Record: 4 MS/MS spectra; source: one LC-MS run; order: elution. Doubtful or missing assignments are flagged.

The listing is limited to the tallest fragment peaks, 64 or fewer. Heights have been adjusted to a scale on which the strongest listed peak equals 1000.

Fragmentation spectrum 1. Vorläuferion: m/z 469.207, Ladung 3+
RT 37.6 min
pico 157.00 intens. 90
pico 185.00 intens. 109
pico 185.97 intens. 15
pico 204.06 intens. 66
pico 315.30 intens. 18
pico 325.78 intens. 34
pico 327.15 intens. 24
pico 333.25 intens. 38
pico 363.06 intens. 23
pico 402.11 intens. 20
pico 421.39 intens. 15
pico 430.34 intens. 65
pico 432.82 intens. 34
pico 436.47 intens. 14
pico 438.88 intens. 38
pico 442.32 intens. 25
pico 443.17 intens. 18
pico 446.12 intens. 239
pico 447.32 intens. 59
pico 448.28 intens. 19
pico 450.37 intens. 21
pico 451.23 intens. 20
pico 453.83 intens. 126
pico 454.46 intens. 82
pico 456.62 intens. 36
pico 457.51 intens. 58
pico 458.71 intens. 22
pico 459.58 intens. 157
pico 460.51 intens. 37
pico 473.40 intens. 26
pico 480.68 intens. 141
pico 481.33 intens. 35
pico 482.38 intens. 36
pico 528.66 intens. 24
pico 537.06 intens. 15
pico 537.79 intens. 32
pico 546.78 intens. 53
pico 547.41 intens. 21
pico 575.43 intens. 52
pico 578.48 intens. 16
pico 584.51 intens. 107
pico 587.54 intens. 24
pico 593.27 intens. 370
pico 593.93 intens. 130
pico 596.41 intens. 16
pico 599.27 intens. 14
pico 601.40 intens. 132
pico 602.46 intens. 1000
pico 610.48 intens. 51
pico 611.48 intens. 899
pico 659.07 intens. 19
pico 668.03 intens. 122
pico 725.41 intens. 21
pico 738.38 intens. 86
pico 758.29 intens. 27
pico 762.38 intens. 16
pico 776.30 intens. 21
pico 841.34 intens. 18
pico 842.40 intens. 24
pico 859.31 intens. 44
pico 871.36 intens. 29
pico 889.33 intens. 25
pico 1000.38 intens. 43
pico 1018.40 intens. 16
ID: no peptide assigned
Precursor neutral mass: 1404.599 Da

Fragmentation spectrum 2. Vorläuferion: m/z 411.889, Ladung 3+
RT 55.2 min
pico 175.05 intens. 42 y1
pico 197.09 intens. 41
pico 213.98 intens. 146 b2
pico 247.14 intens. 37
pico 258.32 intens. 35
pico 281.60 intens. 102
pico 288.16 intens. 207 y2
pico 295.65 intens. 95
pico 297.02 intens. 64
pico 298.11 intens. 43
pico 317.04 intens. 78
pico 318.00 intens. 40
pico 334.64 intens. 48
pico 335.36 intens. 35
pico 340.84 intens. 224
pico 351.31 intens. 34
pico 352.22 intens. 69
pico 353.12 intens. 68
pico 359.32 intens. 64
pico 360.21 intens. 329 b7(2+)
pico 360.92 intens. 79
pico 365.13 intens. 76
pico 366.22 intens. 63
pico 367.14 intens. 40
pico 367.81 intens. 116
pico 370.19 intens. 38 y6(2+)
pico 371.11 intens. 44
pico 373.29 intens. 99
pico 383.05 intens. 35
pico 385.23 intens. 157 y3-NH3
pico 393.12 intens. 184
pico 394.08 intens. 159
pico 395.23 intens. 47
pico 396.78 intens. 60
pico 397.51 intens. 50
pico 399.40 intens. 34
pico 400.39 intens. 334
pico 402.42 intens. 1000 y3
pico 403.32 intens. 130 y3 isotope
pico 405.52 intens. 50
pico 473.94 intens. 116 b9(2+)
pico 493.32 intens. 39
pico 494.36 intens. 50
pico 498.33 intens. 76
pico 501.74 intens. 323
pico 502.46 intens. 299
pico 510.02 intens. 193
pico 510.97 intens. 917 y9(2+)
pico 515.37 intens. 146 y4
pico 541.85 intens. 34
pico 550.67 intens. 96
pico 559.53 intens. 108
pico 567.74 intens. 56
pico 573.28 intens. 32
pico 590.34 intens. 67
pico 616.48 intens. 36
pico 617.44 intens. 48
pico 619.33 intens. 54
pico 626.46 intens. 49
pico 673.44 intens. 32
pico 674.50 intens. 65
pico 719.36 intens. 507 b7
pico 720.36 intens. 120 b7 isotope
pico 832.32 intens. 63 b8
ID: VNPALAELNLR, carrying an aluminium ion in place of three protons (+23.958 Da) at an undetermined site (confidence 90%)
Protein: Ribonuclease inhibitor (RNH1, P13489) | Precursor neutral mass: 1232.645 Da

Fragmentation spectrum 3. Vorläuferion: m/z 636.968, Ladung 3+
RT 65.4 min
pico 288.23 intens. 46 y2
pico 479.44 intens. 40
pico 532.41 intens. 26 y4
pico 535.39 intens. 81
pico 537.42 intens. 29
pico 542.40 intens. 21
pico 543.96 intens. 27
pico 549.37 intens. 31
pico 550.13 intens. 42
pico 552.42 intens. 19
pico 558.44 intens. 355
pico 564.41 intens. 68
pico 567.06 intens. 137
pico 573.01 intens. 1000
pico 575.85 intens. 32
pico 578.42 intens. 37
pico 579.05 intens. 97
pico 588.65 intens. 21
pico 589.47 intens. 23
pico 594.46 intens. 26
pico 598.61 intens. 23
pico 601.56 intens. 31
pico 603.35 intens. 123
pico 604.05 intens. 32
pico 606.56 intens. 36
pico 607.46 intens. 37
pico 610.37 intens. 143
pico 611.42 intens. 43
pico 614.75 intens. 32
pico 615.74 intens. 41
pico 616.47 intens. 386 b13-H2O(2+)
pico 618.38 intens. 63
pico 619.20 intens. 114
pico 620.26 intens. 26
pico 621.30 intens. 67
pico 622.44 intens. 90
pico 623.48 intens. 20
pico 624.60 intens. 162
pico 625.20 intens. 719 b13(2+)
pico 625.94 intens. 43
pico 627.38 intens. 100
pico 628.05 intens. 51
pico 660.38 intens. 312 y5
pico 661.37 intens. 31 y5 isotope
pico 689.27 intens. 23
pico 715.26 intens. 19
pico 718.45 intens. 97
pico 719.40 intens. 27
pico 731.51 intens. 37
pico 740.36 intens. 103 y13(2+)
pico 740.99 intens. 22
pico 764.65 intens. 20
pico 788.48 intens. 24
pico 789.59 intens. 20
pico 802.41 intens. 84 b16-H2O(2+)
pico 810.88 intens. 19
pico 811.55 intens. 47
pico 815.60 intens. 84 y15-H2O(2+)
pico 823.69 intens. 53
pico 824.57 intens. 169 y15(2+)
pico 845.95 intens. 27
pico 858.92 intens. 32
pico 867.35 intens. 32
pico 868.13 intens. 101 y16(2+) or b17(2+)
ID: SSSPAPADIAQTVQEDLR plus an aluminium ion in place of three protons (+23.958 Da), site not determined (confidence 40%)
Precursor neutral mass: 1907.882 Da

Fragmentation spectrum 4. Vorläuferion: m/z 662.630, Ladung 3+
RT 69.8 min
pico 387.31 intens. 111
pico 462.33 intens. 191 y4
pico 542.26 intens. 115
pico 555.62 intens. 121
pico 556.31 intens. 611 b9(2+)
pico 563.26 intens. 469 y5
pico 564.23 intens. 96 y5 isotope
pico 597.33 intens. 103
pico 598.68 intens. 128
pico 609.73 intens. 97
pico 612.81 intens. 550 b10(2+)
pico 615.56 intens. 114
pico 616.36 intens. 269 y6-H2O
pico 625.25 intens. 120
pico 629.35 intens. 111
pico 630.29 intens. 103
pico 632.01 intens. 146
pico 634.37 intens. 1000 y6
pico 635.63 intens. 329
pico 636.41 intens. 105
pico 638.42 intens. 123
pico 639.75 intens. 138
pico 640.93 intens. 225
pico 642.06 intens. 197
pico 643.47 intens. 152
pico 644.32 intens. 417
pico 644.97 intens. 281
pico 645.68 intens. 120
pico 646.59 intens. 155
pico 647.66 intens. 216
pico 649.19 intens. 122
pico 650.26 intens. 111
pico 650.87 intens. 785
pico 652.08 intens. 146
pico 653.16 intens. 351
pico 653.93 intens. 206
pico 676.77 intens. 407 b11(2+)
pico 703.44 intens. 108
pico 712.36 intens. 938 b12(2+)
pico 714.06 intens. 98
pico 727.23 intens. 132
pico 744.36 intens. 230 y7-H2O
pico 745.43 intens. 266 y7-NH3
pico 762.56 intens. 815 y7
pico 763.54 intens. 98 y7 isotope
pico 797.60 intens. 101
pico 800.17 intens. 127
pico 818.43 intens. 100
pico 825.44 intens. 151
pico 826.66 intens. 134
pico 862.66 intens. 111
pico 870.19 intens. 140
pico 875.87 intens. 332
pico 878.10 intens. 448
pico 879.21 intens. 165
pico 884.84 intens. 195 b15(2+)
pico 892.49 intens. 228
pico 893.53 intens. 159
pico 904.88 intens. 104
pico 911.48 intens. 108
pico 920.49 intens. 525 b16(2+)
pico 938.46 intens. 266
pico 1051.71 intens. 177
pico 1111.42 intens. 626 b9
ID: TQLEELEDELQATEDAK, carrying an aluminium ion in place of three protons (+23.958 Da) at an undetermined site (confidence 40%)
Precursor neutral mass: 1984.868 Da

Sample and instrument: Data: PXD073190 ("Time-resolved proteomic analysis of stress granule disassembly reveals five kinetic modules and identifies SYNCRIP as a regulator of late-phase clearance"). The sample analysed here came from Homo sapiens. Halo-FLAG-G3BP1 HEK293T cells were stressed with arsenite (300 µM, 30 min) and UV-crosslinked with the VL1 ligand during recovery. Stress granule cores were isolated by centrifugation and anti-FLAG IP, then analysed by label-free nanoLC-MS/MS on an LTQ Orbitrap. The sample: strain: HEK293T; material: stress granule cores (cells); genotype: Halo-FLAG-G3BP1 expression; treatment: sodium arsenite stress then recovery, VL1 UV crosslinking; dose: 300 µM arsenite, 30 min; extract: anti-FLAG immunoprecipitation of G3BP1-proximal proteins. The peptides come from proteins digested with trypsin. Precursors were fragmented using CID; instrument: LTQ Orbitrap. The fragment scans are low resolution (about ±0.5 m/z).